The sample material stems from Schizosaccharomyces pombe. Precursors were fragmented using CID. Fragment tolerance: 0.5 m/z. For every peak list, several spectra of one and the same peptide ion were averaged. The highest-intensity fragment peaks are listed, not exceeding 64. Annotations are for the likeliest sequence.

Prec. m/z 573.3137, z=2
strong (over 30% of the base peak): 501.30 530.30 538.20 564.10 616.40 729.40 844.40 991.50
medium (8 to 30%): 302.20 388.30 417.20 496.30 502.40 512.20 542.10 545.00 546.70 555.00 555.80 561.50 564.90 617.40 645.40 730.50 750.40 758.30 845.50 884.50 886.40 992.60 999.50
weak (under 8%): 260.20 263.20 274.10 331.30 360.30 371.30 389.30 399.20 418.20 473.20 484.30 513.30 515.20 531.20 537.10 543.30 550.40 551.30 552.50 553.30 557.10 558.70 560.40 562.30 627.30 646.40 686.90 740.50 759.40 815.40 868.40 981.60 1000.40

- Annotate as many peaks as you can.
  260.20 (y2); 331.30 (y3); 388.30 (y4); 501.30 (y5); 616.40 (y6); 729.40 (y7); 844.40 (y8); 991.50 (y9); 496.30 (y9^2+); 545.00 (y10^2+); 302.20 (b3); 417.20 (b4); 530.30 (b5); 645.40 (b6); 758.30 (b7); 815.40 (b8); 886.40 (b9); 999.50 (b10); 371.30 (y4-NH3); 484.30 (y5-NH3); 399.20 (b4-H2O); 512.20 (b5-H2O); 627.30 (b6-H2O); 740.50 (b7-H2O); 868.40 (b9-H2O); 981.60 (b10-H2O); 274.10 (a3); 564.10 (precursor-H2O^2+); 418.20 (b4 13C); 502.40 (y5 13C); 513.30 (b5-H2O 13C); 531.20 (b5 13C); 617.40 (y6 13C); 646.40 (b6 13C); 730.50 (y7 13C); 759.40 (b7 13C); 845.50 (y8 13C); 992.60 (y9 13C); 1000.40 (b10 13C)

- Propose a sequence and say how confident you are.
  GPFDIDLGALK
Chance of being right: 0.99